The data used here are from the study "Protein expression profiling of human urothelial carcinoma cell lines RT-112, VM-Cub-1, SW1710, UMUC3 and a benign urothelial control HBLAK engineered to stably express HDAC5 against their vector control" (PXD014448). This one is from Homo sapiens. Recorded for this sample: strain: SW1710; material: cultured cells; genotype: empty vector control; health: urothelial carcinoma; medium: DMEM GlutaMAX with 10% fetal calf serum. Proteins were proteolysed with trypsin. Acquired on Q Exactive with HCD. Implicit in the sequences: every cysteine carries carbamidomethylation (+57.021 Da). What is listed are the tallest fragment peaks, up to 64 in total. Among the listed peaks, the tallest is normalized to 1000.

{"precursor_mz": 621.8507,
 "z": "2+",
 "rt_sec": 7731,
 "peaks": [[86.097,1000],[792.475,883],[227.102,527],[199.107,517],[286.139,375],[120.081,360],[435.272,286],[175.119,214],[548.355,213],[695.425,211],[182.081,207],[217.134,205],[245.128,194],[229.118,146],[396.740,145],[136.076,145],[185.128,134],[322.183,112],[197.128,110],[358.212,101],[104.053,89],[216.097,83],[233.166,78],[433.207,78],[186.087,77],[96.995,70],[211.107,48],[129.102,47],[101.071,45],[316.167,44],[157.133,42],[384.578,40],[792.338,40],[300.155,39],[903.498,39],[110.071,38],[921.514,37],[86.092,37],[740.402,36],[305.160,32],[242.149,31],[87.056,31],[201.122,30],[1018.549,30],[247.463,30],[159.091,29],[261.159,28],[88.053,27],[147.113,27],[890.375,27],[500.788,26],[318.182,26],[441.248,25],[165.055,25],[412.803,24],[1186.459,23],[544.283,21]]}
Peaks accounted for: 175.119 [y1 +R], 322.183 [y2 +F], 435.272 [y3 +L], 548.355 [y4 +I], 695.425 [y5 +F], 792.475 [y6 +P], 396.740 [y6^2+], 921.514 [b8], 305.160 [y2-NH3], 500.788 [y8-H2O^2+], 433.207 [b4-H2O], 903.498 [b8-H2O], 197.128 [a2], 199.107 [int(PE-CO)], 217.134 [int(PF-CO)], 227.102 [int(PE)], 233.166 [int(FI-CO)], 245.128 [int(PF)], 261.159 [int(FI)], 358.212 [int(PFI)], 86.097 [L/I immonium], 101.071 [Q immonium], 120.081 [F immonium]
Candidate: (pyro)-QLPEPFILFR, near certain, 99%
Chemical formula: C62H91N13O14
Matched intensity: 72%
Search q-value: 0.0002
Species: Homo sapiens
Neutral mass: 1241.687 Da